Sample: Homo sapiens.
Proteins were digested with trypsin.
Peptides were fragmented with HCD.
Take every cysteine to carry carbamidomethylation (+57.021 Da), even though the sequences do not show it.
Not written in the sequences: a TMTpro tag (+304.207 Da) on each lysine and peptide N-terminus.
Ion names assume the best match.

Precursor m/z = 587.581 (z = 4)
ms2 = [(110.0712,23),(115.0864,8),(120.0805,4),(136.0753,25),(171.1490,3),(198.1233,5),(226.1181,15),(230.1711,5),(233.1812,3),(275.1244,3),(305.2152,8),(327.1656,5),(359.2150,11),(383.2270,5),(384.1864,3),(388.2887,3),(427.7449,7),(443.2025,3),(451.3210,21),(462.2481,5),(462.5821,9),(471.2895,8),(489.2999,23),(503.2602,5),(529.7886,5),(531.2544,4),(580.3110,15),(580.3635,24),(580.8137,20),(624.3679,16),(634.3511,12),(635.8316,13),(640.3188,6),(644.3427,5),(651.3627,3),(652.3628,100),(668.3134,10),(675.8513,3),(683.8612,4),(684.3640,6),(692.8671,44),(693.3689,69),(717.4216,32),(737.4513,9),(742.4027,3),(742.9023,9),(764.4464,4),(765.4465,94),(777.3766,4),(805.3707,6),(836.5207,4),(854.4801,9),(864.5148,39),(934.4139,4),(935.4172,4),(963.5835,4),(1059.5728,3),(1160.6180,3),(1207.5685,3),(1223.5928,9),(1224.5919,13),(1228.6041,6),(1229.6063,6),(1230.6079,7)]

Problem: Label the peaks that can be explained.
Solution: 451.3210: y1 | 580.3635: y2 | 717.4216: y3 | 359.2150: y3²⁺ | 854.4801: y4 | 427.7449: y4²⁺ | 529.7886: y6²⁺ | 580.3110: y7²⁺ | 644.3427: y8²⁺ | 692.8671: y9²⁺ | 462.2481: y9³⁺ | 742.4027: y10²⁺ | 489.2999: b2 | 652.3628: b3 | 765.4465: b4 | 864.5148: b5 | 963.5835: b6 | 635.8316: y8-NH3²⁺ | 683.8612: y9-H2O²⁺ | 471.2895: b2-H2O | 634.3511: b3-H2O | 624.3679: a3 | 737.4513: a4 | 836.5207: a5 | 198.1233: int(PQ-CO) | 226.1181: int(PQ) | 275.1244: int(HH) | 327.1656: int(PQT) | 384.1864: int(PQTG) | 443.2025: int(TGFH) | 531.2544: int(PQTGF) | 668.3134: int(PQTGFH) | 110.0712: Imm-H | 120.0805: Imm-F | 136.0753: Imm-Y | 305.2152: intact tag | 580.8137: y7²⁺ iso1 | 693.3689: y9²⁺ iso1

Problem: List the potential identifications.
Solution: PSYLVVPQTGFHHEK
Confidence: 0.99

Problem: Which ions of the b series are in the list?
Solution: b2, b3, b4, b5 and b6.

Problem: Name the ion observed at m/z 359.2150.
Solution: m/z 359.2150 is due to y3²⁺, that is, the last 3 residues (HEK), charge 2+.